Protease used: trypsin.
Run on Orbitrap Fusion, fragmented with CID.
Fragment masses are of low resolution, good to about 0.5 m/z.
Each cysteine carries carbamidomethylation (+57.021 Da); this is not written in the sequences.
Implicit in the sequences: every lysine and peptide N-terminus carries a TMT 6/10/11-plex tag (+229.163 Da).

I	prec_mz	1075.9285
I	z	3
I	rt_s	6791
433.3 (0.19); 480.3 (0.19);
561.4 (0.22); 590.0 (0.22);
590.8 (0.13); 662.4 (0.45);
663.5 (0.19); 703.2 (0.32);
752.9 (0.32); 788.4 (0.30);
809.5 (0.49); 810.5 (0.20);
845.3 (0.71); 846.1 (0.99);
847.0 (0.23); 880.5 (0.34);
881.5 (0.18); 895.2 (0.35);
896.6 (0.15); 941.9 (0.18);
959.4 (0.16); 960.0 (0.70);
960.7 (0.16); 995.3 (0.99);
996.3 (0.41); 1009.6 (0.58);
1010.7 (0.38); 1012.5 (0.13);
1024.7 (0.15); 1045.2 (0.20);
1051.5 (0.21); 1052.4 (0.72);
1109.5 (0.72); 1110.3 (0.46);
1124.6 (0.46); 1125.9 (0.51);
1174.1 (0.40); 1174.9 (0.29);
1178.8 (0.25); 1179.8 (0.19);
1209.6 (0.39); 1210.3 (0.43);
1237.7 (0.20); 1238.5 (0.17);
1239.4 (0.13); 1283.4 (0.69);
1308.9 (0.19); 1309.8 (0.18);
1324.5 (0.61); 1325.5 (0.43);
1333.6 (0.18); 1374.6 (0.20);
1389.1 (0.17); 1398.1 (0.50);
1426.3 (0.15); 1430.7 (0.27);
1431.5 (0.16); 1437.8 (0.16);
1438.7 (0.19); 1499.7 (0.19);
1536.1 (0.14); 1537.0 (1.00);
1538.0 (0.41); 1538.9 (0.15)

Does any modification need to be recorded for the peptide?
No, none.

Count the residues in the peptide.
It has 23 residues.

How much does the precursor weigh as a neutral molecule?
Subtract 1.00728 from the m/z and multiply the result by 3: 3224.764 Da.

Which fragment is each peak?
433.3 = y2, 561.4 = y3, 662.4 = y4, 809.5 = y5, 880.5 = y6, 1009.6 = y7, 1124.6 = y8, 1237.7 = y9, 1308.9 = y10, 1437.8 = y11, 1024.7 = y17²⁺, 1324.5 = y20²⁺, 1430.7 = y22²⁺, 480.3 = b2, 1178.8 = b6, 590.0 = b6²⁺, 703.2 = b8²⁺, 752.9 = b9²⁺, 788.4 = b10²⁺, 895.2 = b12²⁺, 960.0 = b13²⁺, 995.3 = b14²⁺, 1051.5 = b15²⁺, 1109.5 = b16²⁺, 1209.6 = b18²⁺, 1333.6 = b20²⁺, 845.3 = y19³⁺ or b11²⁺, 663.5 = y4 M+1, 810.5 = y5 M+1, 881.5 = y6 M+1, 1010.7 = y7 M+1, 1179.8 = b6 M+1, 1238.5 = y9 M+1, 1309.8 = y10 M+1

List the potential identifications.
{"HLVNQKPEVADVEAIDEAFTQGK": "confident, 99%"}

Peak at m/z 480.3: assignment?
The signal at m/z 480.3 is annotated b2: the first 2 residues (HL), charge 1+.

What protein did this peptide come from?
E3 ubiquitin-protein ligase HERC2 (PAPYR_6903, A0ABQ8UH86), residues 3969 to 3991.

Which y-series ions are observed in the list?
y2, y3, y4, y5, y6, y7, y8, y9, y10, y11, y17, y20 and y22.